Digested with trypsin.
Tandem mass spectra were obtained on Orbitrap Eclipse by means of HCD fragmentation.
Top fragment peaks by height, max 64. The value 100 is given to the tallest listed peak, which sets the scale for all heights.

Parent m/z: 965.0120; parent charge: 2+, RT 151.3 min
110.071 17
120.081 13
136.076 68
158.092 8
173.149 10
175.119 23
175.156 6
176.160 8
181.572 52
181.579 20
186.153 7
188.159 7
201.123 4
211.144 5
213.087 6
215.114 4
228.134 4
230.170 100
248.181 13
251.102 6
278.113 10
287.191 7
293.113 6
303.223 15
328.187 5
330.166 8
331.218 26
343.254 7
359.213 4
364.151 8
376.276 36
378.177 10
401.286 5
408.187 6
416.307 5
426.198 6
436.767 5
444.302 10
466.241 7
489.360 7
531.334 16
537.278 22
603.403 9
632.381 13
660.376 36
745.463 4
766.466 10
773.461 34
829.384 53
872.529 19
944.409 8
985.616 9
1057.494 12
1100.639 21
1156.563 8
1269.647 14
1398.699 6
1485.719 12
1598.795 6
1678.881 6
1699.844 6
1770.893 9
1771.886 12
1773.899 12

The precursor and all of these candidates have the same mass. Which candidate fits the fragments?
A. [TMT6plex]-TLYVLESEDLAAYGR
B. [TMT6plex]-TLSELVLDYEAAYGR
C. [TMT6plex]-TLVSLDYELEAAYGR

Which one? B, [TMT6plex]-TLSELVLDYEAAYGR. For the b and y ions, the match counts are 7 for A, 19 for B and 7 for C.

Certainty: near certain, 99%
Labelled peaks:
y1	175.119
y4	466.241
y5	537.278
y7	829.384
y8	944.409
y9	1057.494
y10	1156.563
y11	1269.647
y12	1398.699
y13	1485.719
y14	1598.795
b1	331.218
b2	444.302
b3	531.334
b4	660.376
b5	773.461
b6	872.529
b7	985.616
b8	1100.639
y1-NH3	158.092
y2-NH3	215.114
y3-NH3	378.177
a1	303.223
a2	416.307
a4	632.381
a5	745.463
internal LS	201.123
internal YE	293.113
internal VLD	328.187
internal LSE	330.166
internal YEA	364.151
imm. Y	136.076
tag ion	230.170